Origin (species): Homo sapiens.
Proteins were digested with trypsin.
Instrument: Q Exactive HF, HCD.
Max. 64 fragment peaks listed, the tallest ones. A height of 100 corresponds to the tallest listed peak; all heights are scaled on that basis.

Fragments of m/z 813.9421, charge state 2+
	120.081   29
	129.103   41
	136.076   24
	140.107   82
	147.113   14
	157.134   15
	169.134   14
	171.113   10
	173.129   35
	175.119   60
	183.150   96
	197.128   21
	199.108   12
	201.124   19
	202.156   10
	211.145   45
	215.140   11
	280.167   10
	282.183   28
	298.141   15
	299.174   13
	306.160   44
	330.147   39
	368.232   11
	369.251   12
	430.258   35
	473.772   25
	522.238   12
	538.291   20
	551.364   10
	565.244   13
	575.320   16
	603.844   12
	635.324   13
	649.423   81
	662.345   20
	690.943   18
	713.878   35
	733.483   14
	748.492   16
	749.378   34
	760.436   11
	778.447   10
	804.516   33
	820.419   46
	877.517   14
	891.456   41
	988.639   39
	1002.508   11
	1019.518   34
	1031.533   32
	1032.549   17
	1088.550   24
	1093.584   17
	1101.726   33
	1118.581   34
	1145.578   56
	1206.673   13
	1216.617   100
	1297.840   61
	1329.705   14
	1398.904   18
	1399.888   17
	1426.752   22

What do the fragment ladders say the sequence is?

The precursor's neutral mass is 1625.870 Da, given m/z 813.9421 and charge 2+.

The y ions, taken from the C-terminus, build up from water plus a proton (19.018):
y1 175.119: +156.101 = R
y2 306.160: +131.041 = M
y4 522.238: +216.078 = tentatively C + L/I, or D + T, or E + S, order unknown
y5 635.324: +113.086 = L/I
y? 1031.533: +396.209 = residues left unassigned
y? 1088.550: +57.017 = G
y? 1145.578: +57.028 = G
y? 1216.617: +71.039 = A
y? 1329.705: +113.088 = L/I
y? 1426.752: +97.047 = P
Gap between the last y ion and the whole peptide (MH+): 200.12 = tentatively L/I + S, or T + V, order unknown

b ions in order from the N-terminus, measured from a proton (1.007):
b2 201.124: +200.117 = tentatively L/I + S, or T + V, order unknown
b? 1206.673: +1005.549 = residues left unassigned
The gap from the last b ion to the whole peptide (MH+, less water) is 402.19, which corresponds to residues left unassigned

The complement of y 522.238 lies 101.03 from b 1206.673: T
The complement of y 306.160 lies 115.05 from b 1206.673: D

Partial sequence: [200.117]PLAGG[396.209]LTDMR. Leu and Ile weigh the same, so both are written L.

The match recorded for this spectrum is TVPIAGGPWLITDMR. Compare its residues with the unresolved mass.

200.117 Da is TV, whose residues add up to 200.116.
396.209 Da is PWL, whose residues add up to 396.216.
Whole peptide: calculated 1625.860 Da, measured 1625.870.

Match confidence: 0.90
Fragment ions:
| m/z | ion |
|---|---|
| 173.129 | a2 |
| 175.119 | y1 |
| 201.124 | b2 |
| 280.167 | b3-H2O |
| 282.183 | int PIA |
| 299.174 | int IAGG |
| 306.160 | y2 |
| 522.238 | y4 |
| 635.324 | y5 |
| 713.878 | y13++ |
| 1031.533 | y8 |
| 1088.550 | y9 |
| 1145.578 | y10 |
| 1206.673 | b12 |
| 1216.617 | y11 |
| 1329.705 | y12 |
| 1426.752 | y13 |